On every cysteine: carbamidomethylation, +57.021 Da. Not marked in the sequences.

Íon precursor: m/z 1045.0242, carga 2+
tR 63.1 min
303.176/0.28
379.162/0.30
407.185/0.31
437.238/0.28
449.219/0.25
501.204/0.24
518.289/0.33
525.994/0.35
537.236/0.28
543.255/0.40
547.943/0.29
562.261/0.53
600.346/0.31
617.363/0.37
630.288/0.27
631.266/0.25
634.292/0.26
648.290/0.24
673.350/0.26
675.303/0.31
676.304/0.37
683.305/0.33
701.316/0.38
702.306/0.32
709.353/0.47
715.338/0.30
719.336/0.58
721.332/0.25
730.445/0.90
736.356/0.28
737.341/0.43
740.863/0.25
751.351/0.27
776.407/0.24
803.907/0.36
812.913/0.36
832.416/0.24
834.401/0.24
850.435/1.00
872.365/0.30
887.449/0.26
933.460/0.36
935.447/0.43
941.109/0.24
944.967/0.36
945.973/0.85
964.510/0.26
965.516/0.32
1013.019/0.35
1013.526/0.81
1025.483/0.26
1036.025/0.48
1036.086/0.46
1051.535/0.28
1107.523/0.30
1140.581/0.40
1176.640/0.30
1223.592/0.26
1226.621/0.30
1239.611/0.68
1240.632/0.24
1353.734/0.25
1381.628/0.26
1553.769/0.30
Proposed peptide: TVTYNSAITSSSM[+15.9949]IVLNSGK 90%
PTMs: oxidation on M13
Elemental formula: C88H149N23O33S
Calculated monoisotopic mass: 2088.0409 Da
Precursor error: -3.4 ppm
Protein match: Complement C1q subcomponent subunit C (C1QC, B5X3K9)
Protein positions: 131-150
Stretches of unproven order: T1-V2, T3-Y4, N5-A7, T9-S10, S12-M13, L16-K20
Fragment assignments:
* 850.435 = b8+
* 730.445 = y7+
* 1013.526 = prec-CH4SO++ iso1
* 1239.611 = y12+
* 719.336 = b7-H2O+
* 562.261 = b5-NH3+
* 1036.025 = prec-H2O++
* 709.353 = a7+
* 737.341 = b7+
* 617.363 = y6+
* 803.907 = y16-H2O++
* 812.913 = y16++
* 933.460 = b9-H2O+
* 944.967 = y18++
* 1013.019 = prec-CH4SO++
* 518.289 = y5+
* 600.346 = y6-NH3+
* 1107.523 = b11-H2O+
* 1553.769 = b15-H2O+
* 379.162 = internal TYN
* 1051.535 = y10+
* 964.510 = y9+
* 832.416 = b8-H2O+
* 648.290 = b6-H2O+

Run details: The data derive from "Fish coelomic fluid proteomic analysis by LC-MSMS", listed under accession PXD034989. The digest was prepared with trypsin. For these measurements the instrument was timsTOF Pro.